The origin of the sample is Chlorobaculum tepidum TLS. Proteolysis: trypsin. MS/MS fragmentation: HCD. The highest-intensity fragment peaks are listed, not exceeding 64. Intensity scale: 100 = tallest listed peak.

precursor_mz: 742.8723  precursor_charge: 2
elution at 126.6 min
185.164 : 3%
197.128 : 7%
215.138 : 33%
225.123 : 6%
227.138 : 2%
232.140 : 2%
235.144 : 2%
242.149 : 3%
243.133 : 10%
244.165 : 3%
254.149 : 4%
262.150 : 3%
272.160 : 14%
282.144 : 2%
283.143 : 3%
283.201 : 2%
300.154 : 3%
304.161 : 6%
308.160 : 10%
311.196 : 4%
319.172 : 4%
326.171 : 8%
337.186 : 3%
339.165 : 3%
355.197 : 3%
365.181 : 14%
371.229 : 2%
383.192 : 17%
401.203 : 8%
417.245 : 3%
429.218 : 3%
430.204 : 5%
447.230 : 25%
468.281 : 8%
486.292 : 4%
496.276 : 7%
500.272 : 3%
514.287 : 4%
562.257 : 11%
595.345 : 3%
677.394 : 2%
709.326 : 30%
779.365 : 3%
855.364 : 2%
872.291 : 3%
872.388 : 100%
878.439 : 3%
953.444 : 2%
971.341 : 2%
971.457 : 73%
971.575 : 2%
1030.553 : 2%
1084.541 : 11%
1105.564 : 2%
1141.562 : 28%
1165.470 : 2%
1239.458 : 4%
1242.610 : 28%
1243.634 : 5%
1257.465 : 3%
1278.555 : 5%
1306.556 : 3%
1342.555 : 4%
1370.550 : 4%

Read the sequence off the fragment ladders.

Since the precursor at m/z 742.8723 has charge 2+, its neutral mass is 1483.730 Da.

The y series goes from the C-terminus, and its starting value is water plus a proton (19.018):
y2 232.140: +213.122 = a gap, perhaps G + R, or N + V
y3 319.172: +87.032 = S
y4 447.230: +128.058 = Q
y5 562.257: +115.027 = D
y6 709.326: +147.069 = F
y7 872.388: +163.062 = Y
y8 971.457: +99.069 = V
y9 1084.541: +113.084 = L/I
y10 1141.562: +57.021 = G
y11 1242.610: +101.048 = T
Spacing between the final y ion and MH+: 242.13 = a gap, perhaps E + L/I, or K + N

From the N-terminus, the b series, with one proton (1.007) as its origin:
b2 243.133: +242.126 = a gap, perhaps E + L/I, or K + N
b4 401.203: +158.070 = a gap, perhaps A + S, or G + T
b5 514.287: +113.084 = L/I

Partial sequence: <gap 242.126>TGLVYFDQS<gap 213.122>. Mass does not tell L from I, so L stands for either.

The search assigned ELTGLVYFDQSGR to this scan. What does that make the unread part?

Gap 242.126 -> EL (242.127)
Gap 213.122 -> GR (213.123)
The peptide's calculated mass is 1483.731 Da.

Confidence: high
Peaks accounted for:
215.138  a(2)
225.123  b(2)-H2O
232.140  y(2)
243.133  b(2)
254.149  LTG-H2O internal
272.160  LTG internal
319.172  y(3)
326.171  b(3)-H2O
371.229  TGLV internal
383.192  b(4)-H2O
401.203  b(4)
429.218  y(4)-H2O
430.204  y(4)-NH3
447.230  y(4)
486.292  a(5)
496.276  b(5)-H2O
514.287  b(5)
562.257  y(5)
595.345  b(6)-H2O
709.326  y(6)
855.364  y(7)-NH3
872.388  y(7)
953.444  y(8)-H2O
971.457  y(8)
1084.541  y(9)
1141.562  y(10)
1242.610  y(11)